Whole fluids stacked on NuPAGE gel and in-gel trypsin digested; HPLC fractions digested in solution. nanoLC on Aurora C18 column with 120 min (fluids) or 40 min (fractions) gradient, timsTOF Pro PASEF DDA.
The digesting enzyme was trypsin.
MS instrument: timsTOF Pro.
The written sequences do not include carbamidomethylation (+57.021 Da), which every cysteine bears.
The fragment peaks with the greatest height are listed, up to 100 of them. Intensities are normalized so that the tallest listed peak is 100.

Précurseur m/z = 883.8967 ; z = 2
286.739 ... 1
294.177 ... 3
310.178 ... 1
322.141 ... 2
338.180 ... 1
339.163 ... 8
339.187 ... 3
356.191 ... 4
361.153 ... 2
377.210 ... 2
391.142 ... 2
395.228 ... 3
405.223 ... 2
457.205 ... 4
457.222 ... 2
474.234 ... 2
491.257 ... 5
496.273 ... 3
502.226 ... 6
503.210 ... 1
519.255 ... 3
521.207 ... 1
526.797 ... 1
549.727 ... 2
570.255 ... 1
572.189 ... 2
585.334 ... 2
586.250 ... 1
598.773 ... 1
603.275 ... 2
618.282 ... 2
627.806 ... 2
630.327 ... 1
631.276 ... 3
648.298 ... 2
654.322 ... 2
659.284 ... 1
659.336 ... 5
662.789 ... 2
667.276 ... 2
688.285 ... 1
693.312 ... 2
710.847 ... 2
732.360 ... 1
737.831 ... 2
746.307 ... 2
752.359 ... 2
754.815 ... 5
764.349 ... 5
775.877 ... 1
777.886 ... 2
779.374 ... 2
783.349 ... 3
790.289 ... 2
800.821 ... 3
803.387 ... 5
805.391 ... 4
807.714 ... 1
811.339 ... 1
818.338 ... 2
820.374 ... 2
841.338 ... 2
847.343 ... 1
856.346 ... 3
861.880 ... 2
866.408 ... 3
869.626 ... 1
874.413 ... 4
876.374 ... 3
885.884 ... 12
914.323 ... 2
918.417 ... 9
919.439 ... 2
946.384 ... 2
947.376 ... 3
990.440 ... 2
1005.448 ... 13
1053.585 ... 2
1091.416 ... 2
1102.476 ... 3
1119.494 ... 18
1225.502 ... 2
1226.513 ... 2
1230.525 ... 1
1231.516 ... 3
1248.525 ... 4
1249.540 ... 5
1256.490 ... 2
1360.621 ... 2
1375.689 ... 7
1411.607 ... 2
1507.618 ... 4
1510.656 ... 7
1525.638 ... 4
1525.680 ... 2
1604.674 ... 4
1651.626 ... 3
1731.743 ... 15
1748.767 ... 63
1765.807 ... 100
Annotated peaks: y2 (294.177), y3 (395.228), y4 (496.273), y5 (659.336), y7 (803.387), y8 (918.417), y9 (1005.448), y10 (1119.494), y11 (1248.525), y12 (1411.607), y13 (1525.638), b3 (356.191), b4 (519.255), b5 (648.298), y10-NH3 (1102.476), y11-H2O (1230.525), y11-NH3 (1231.516), y13-H2O (1507.618), y13-NH3++ (754.815), y14-NH3++ (811.339), b3-H2O (338.180), b3-NH3 (339.163), b4-NH3 (502.226), b5-NH3 (631.276), b8-H2O (946.384), b8-NH3 (947.376), b10-NH3 (1091.416), a4 (491.257)
Best match: QLNYENSDGSYTTFK
Conf.: firm
Modified residues: none | Elemental formula: C77H111N19O29 | Mass error: -0.4 ppm | Share of listed intensity explained: 27% | Backbone bonds with an ion: 11 of 14 | Protein match: Alpha-2-macroglobulin-like isoform X1 (LOC113115110, A0A6P6QXQ1) | Position in protein: 1052-1066 | Observed mass: 1765.779 Da | Stretches of unproven order: Q1-L2, G9-S10, F14-K15